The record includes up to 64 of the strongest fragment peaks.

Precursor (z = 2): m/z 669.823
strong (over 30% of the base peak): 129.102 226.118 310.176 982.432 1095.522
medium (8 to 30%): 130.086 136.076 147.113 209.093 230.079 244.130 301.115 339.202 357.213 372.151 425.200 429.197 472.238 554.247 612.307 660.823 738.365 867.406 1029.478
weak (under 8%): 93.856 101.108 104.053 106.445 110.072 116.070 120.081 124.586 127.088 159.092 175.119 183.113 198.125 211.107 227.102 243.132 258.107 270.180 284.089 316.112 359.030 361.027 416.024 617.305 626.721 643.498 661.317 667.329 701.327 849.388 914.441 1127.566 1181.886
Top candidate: DKLDEALEDYK
ID confidence: 0.99
Close rivals: none
Bonds covered: 10 of 10 | Protein match: Tetratricopeptide repeat protein 1 (TTC1, Q99614) | Precursor neutral mass: 1337.631 Da | Residues whose order the peaks leave open: none
Fragment ions: y1-H2O (129.102); y2 (310.176); y9 (1095.522); b2-H2O (226.118); y8 (982.432); y1 (147.113); b2 (244.130); b3-H2O (339.202); b9 (1029.478); y7 (867.406); b3 (357.213); y6 (738.365); immonium Y (136.076); int(LDEA) (429.197); parent-H2O²⁺ (660.823); y3 (425.200); b4 (472.238); y4 (554.247); y1-NH3 (130.086); y10²⁺ (612.307); parent-NH3²⁺ (661.317); b8 (914.441); y5 (667.329); int(DEA) (316.112); b2-NH3 (227.102); y7-H2O (849.388); int(LE) (243.132); immonium K (101.108)

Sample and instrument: Material from Homo sapiens was analysed. Recorded for this sample: run type: fraction series; strain: Hep3B; material: cells; health: hepatocellular carcinoma; method: Q Exactive, data-dependent LC-MS/MS; fraction: fraction 16. How were the ions fragmented? By HCD.